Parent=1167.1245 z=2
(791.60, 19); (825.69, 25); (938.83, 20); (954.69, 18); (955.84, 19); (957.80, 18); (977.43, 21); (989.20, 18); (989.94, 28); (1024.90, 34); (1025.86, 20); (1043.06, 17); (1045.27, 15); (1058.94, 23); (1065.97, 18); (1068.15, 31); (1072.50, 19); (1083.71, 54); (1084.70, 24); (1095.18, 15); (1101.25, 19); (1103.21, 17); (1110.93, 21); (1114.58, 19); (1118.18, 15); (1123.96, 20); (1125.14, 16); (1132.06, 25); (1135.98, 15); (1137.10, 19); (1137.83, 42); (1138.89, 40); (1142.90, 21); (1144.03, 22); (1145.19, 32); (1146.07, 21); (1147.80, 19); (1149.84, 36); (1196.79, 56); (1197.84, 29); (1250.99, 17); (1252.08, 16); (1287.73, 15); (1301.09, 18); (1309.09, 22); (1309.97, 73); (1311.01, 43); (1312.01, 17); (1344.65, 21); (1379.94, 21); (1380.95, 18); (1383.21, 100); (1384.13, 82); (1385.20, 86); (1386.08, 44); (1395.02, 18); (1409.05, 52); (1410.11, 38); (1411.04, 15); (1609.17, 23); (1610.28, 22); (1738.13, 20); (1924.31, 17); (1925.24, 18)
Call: AKPIWESLVILEYVEETWK
Estimated confidence: secure, 99%
Mass error: -0.4 ppm
Bond coverage: 10 of 18
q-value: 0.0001
Neutral mass: 2332.234 Da
Matched peaks:
m/z 791.60: y6
m/z 954.69: y7
m/z 1024.90: b9
m/z 1025.86: b9+i
m/z 1083.71: y8
m/z 1084.70: y8+i
m/z 1132.06: y18^2
m/z 1137.83: b10
m/z 1196.79: y9
m/z 1197.84: y9+i
m/z 1250.99: b11
m/z 1252.08: b11+i
m/z 1309.97: y10
m/z 1311.01: y10+i
m/z 1379.94: b12
m/z 1380.95: b12+i
m/z 1409.05: y11
m/z 1410.11: y11+i
m/z 1609.17: y13
m/z 1610.28: y13+i
m/z 1738.13: y14
m/z 1924.31: y15
m/z 1925.24: y15+i

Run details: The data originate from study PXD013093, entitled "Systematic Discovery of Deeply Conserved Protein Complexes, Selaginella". Organism of origin: Selaginella moellendorffii. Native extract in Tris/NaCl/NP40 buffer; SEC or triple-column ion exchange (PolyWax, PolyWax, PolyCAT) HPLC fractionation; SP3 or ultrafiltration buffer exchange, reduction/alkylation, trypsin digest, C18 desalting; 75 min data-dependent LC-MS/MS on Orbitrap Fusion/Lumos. Sample conditions: run type: fraction series; material: green tissue; extract: native protein extract, size exclusion chromatography; fraction: SEC fraction 26. Proteolysis: trypsin. Spectrometer: Orbitrap Fusion Lumos. Fragment m/z values are accurate only to about 0.5.